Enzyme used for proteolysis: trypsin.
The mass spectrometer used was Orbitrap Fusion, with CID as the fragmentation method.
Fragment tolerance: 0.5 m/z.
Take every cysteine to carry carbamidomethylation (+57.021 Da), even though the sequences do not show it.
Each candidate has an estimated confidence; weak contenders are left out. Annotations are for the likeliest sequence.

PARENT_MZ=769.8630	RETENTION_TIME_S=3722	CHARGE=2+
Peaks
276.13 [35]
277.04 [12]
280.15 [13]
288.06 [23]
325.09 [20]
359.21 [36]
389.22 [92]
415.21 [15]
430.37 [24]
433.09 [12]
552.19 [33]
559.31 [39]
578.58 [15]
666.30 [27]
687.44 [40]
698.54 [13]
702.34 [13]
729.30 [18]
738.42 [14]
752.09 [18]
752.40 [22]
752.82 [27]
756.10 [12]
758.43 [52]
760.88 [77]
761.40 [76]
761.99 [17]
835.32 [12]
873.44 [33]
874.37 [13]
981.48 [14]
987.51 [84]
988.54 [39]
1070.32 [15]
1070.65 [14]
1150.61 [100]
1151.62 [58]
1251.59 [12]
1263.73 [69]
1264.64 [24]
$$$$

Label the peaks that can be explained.
359.21,y3 +ALR
430.37,y4 +A
559.31,y5 +E
687.44,y6 +Q
758.43,y7 +A
873.44,y8 +D
987.51,y9 +N
1150.61,y10 +Y
1263.73,y11 +L
276.13,b2 +M[Oxidation]Q
389.22,b3 +L
552.19,b4 +Y
666.30,b5 +N
1251.59,b11
835.32,b7-NH3
760.88,parent-H2O^2
874.37,y8 isotope
988.54,y9 isotope
1151.62,y10 isotope
1264.64,y11 isotope

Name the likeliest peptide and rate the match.
M[Oxidation]QLYNDAQEAALR, 99%

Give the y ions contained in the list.
y3, y4, y5, y6, y7, y8, y9, y10 and y11.